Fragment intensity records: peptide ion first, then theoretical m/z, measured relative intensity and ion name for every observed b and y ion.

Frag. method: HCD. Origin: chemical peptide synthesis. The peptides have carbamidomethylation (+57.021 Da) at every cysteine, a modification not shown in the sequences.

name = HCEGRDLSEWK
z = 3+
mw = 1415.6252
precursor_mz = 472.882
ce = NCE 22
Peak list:
333.192 <455> y2; 495.754 <182> y8++; 542.727 <1000> b9++; 635.767 <182> b10++; 640.290 <273> y10++

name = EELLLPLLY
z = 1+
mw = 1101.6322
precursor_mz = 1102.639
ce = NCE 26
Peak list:
259.092 <30> b2; 295.165 <110> y2; 372.177 <200> b3; 408.249 <10> y3; 485.261 <380> b4; 505.302 <1000> y4;
598.345 <240> b5; 618.386 <140> y5; 695.397 <110> b6; 808.482 <210> b7; 921.566 <110> b8

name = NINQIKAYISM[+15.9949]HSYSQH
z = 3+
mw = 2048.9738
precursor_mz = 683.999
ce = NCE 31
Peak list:
156.077 <1000> y1; 228.134 <270> b2; 284.135 <34> y2; 342.177 <67> b3; 371.167 <101> y3; 379.664 <90> y6++;
453.182 <34> y7++; 470.236 <124> b4; 496.698 <67> y8++; 534.231 <101> y4; 553.240 <22> y9++; 583.320 <67> b5;
621.263 <225> y5; 634.772 <45> y10++; 670.290 <101> y11++; 734.338 <135> y12++; 758.322 <124> y6; 758.882 <79> b13++;
782.452 <67> b7; 790.880 <90> y13++; 854.909 <56> y14++; 883.930 <45> b15++; 911.931 <315> y15++; 945.515 <67> b8;
947.959 <45> b16++; 992.389 <112> y8; 1058.599 <34> b9; 1105.473 <34> y9; 1268.536 <34> y10; 1339.574 <45> y11

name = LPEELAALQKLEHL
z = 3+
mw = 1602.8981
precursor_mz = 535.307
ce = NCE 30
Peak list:
132.102 <360> y1; 211.144 <200> b2; 269.161 <320> y2; 384.224 <40> y6++; 398.203 <120> y3; 440.766 <120> y7++;
469.229 <200> b4; 511.287 <160> y4; 511.803 <240> y9++; 568.345 <240> y10++; 582.313 <40> b5; 632.867 <520> y11++;
639.382 <280> y5; 653.350 <80> b6; 697.388 <800> y12++; 724.388 <200> b7; 736.909 <80> b13++; 745.914 <1000> y13++;
767.441 <160> y6; 880.525 <120> y7; 951.562 <160> y8; 1022.599 <160> y9

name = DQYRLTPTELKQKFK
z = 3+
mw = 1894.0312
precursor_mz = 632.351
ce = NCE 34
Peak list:
147.113 <887> y1; 244.093 <436> b2; 282.132 <145> b4++; 294.181 <564> y2; 338.674 <32> b5++; 339.719 <129> y5++;
389.198 <210> b6++; 396.261 <339> y6++; 407.156 <32> b3; 422.276 <274> y3; 437.725 <97> b7++; 460.782 <32> y7++;
488.248 <48> b8++; 511.306 <48> y8++; 550.335 <468> y4; 552.770 <65> b9++; 559.832 <306> y9++; 563.257 <339> b4;
610.356 <48> y10++; 673.359 <16> b11++; 676.341 <306> b5; 678.430 <548> y5; 737.388 <145> b12++; 744.948 <65> y12++;
777.389 <1000> b6; 791.514 <306> y6; 801.436 <81> b13++; 826.480 <210> y13++; 874.970 <113> b14++; 920.556 <194> y7;
975.489 <129> b8; 1021.604 <113> y8; 1104.532 <403> b9; 1118.657 <145> y9; 1217.616 <129> b10; 1345.711 <32> b11

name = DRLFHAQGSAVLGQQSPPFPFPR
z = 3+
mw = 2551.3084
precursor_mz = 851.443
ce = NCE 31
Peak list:
175.119 <80> y1; 272.172 <140> y2; 335.177 <50> b5++; 429.237 <530> y7++; 434.725 <80> b7++; 463.236 <90> b8++;
506.752 <190> b9++; 516.293 <400> y4; 532.288 <110> b4; 542.270 <720> b10++; 591.804 <600> b11++; 648.346 <150> b12++;
663.361 <40> y5; 669.347 <120> b5; 676.857 <140> b13++; 740.384 <120> b6; 740.886 <180> b14++; 760.414 <280> y6;
804.916 <120> b15++; 842.944 <90> y16++; 848.432 <110> b16++; 857.467 <1000> y7; 868.442 <80> b7; 925.464 <50> b8;
944.499 <580> y8; 945.484 <290> b18++; 1072.557 <250> y9; 1083.533 <110> b10; 1182.601 <220> b11; 1200.616 <110> y10;
1257.637 <440> y11; 1295.686 <160> b12; 1352.707 <90> b13; 1370.722 <180> y12; 1480.766 <70> b14; 1695.856 <50> b16

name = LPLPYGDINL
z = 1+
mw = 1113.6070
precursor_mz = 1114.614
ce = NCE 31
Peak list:
211.144 <220> b2; 246.145 <50> y2; 324.228 <90> b3; 421.281 <80> b4; 531.277 <30> y5; 584.344 <80> b5;
641.366 <50> b6; 694.341 <30> y6; 756.393 <310> b7; 791.393 <1000> y7; 869.477 <120> b8; 904.477 <110> y8;
983.520 <80> b9; 1001.530 <150> y9

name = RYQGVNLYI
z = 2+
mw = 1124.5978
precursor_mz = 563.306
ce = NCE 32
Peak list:
132.102 <160> y1; 295.165 <270> y2; 302.664 <50> b5++; 320.172 <20> b2; 359.685 <50> b6++; 416.227 <180> b7++;
448.230 <50> b3; 505.252 <150> b4; 604.320 <190> b5; 718.363 <950> b6; 831.447 <1000> b7; 994.510 <200> b8

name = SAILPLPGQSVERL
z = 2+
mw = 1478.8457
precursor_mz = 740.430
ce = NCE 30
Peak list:
159.076 <70> b2; 272.160 <880> b3; 288.203 <30> y2; 385.245 <120> b4; 417.246 <10> y3; 443.243 <420> y8++;
482.297 <70> b5; 499.785 <30> y9++; 548.311 <150> y10++; 595.381 <20> b6; 603.346 <30> y5; 604.854 <130> y11++;
731.405 <20> y6; 788.426 <30> y7; 885.479 <510> y8; 998.563 <50> y9; 1095.616 <1000> y10; 1208.700 <70> y11

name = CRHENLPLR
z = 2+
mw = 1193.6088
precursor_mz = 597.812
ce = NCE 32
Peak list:
175.119 <1000> y1; 317.139 <270> b2; 349.145 <90> b5++; 385.256 <140> y3; 405.687 <180> b6++; 439.746 <240> y7++;
454.214 <140> b7++; 510.756 <60> b8++; 583.241 <80> b4; 612.383 <280> y5; 697.283 <140> b5; 741.425 <160> y6;
810.368 <320> b6; 878.484 <430> y7; 1020.504 <220> b8

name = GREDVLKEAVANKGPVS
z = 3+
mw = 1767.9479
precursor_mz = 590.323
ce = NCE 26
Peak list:
464.248 <834> b8++; 499.767 <1000> b9++; 549.301 <667> b10++; 550.309 <333> y11++; 557.268 <333> b5; 584.820 <167> b11++;
601.330 <333> y6; 670.352 <1000> b6; 672.367 <834> y7; 705.889 <167> b13++; 771.436 <333> y8; 798.447 <333> b7;
842.473 <333> y9; 971.516 <167> y10

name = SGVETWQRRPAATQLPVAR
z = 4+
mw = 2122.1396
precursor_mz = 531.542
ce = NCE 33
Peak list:
145.061 <30> b2; 175.119 <90> y1; 221.642 <170> y4++; 244.129 <20> b3; 246.156 <50> y2; 345.224 <100> y3;
442.277 <1000> y4; 550.783 <10> b9++; 555.361 <70> y5; 584.332 <20> y15+++; 599.310 <30> b10++; 627.346 <130> y16+++;
660.369 <110> y17+++; 670.347 <60> b12++; 679.376 <150> y18+++; 720.871 <250> b13++; 784.900 <810> b14++; 841.442 <90> b15++

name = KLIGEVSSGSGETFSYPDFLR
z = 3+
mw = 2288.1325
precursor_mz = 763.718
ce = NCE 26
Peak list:
175.119 <80> y1; 242.186 <90> b2; 288.203 <40> y2; 324.179 <190> y5++; 355.270 <70> b3; 405.711 <90> y6++;
435.271 <90> y3; 522.761 <30> y8++; 541.334 <40> b5; 550.298 <50> y4; 572.796 <60> b12++; 623.320 <110> b13++;
640.403 <140> b6; 647.351 <1000> y5; 696.854 <20> b14++; 727.435 <60> b7; 740.370 <50> b15++; 810.414 <380> y6;
814.467 <30> b8; 871.488 <50> b9; 897.446 <740> y7; 939.431 <30> y17++; 958.520 <90> b10; 1015.542 <100> b11;
1044.515 <290> y8; 1144.584 <200> b12; 1145.563 <260> y9; 1245.632 <140> b13; 1392.701 <20> b14; 1479.733 <20> b15;
1642.796 <20> b16